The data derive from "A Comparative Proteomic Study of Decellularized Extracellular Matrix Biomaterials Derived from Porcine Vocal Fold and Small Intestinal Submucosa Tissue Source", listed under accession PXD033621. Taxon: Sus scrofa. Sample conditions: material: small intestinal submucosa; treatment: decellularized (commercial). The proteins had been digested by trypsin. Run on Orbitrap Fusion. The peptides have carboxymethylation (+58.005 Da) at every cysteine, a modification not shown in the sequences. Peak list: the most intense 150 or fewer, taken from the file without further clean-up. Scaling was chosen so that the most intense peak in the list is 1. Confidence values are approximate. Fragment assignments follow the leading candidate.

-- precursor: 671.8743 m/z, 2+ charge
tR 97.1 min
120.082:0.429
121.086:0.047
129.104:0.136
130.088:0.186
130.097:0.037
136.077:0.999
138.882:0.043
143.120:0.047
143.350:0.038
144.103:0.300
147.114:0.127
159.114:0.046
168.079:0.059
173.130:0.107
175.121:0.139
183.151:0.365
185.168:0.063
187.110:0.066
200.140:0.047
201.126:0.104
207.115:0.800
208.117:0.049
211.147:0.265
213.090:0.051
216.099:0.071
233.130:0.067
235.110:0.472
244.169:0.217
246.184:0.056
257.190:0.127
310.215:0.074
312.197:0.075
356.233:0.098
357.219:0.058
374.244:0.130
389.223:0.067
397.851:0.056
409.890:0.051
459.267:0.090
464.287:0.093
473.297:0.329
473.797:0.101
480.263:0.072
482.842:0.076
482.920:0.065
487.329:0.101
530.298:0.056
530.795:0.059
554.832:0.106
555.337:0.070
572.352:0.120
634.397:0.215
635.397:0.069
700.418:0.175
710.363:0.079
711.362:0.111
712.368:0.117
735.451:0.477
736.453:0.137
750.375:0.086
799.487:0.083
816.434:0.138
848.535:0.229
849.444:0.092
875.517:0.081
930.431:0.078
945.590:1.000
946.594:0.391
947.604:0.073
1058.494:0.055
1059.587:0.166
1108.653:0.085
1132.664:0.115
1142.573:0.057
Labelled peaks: y(1) +K (147.11), y(2) +V (246.18), y(3) +Q (374.24), y(4) +I (487.33), y(5) +F (634.40), y(6) +T (735.45), y(7) +L (848.54), y(8) +P (945.59), y(8)(2+) (473.30), y(9) +Y (1108.65), y(9)(2+) (554.83), b(2) +SF (235.11), y(1)-H2O (129.10), y(1)-NH3 (130.09), y(3)-H2O (356.23), y(3)-NH3 (357.22), y(8)-H2O(2+) (464.29), a(2) (207.12), internal-PL-CO (183.15), internal-PL (211.15), internal-PLT (312.20), internal-FIQ (389.22), internal-PLTF (459.27), internal-PLTFI (572.35), immonium F (120.08), immonium Y (136.08), immonium F 13C (121.09), a(2) 13C (208.12), y(8)(2+) 13C (473.80), y(9)(2+) 13C (555.34), y(5) 13C (635.40), y(6) 13C (736.45), y(8) 13C (946.59), y(8) 13C2 (947.60)
Rank 1: SFYPLTFIQVK
Certainty: confident, 99%
Monoisotopic mass: 1341.7333 Da; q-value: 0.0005; Precursor neutral mass: 1341.734 Da; Order not shown by the fragments: S1-F2